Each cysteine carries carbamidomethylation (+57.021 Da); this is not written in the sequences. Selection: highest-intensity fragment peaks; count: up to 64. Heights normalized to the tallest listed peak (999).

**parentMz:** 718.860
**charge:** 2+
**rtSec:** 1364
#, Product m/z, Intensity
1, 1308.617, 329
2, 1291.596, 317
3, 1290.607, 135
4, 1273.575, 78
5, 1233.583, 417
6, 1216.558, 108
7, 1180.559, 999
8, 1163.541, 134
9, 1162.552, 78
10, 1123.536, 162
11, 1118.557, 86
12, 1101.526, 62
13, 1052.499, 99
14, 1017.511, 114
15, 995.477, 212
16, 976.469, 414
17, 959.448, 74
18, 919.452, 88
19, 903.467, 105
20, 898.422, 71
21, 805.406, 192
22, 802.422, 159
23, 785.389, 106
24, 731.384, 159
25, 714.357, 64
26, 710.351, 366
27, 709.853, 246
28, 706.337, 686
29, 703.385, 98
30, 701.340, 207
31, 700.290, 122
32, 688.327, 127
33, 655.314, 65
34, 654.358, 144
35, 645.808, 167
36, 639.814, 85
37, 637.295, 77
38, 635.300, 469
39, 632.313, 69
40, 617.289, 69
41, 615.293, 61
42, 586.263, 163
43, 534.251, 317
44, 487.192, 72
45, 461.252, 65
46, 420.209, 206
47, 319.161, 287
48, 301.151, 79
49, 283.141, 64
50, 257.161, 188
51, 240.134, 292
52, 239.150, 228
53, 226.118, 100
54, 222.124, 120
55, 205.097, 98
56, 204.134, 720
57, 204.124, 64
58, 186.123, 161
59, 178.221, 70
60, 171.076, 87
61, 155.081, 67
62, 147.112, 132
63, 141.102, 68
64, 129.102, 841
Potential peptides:
* KQGFGNVATNTDGK 99%
PTMs: none; Matched intensity: 84%; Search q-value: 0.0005; Taxon: Homo sapiens; Termini: one end was not made by the enzyme
Explained peaks: y1-H2O 129.102 | y1 147.112 | y2-H2O 186.123 | y2 204.134 | int GF 205.097 | b2-H2O 239.150 | b2-NH3 240.134 | b2 257.161 | y3-H2O 301.151 | y3 319.161 | y4 420.209 | b4 461.252 | y5 534.251 | b6-NH3 615.293 | b6 632.313 | y6 635.300 | b13-NH3++ 637.295 | b13++ 645.808 | y7-H2O 688.327 | a7 703.385 | y7 706.337 | precursor-H2O++ 709.853 | precursor-NH3++ 710.351 | b7-NH3 714.357 | b7 731.384 | b8-NH3 785.389 | b8 802.422 | y8 805.406 | b9 903.467 | y9 919.452 | y10-NH3 959.448 | y10 976.469 | b10 1017.511 | b11-NH3 1101.526 | b11 1118.557 | y11 1123.536 | y12-H2O 1162.552 | y12-NH3 1163.541 | y12 1180.559 | b12-NH3 1216.558 | b12 1233.583 | b13-NH3 1273.575 | b13 1290.607 | y13-NH3 1291.596 | y13 1308.617

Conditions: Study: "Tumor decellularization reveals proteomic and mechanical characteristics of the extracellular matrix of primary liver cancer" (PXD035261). Source organism: Homo sapiens. Digestion enzyme: trypsin. Which instrument and fragmentation? Orbitrap Fusion Lumos and HCD.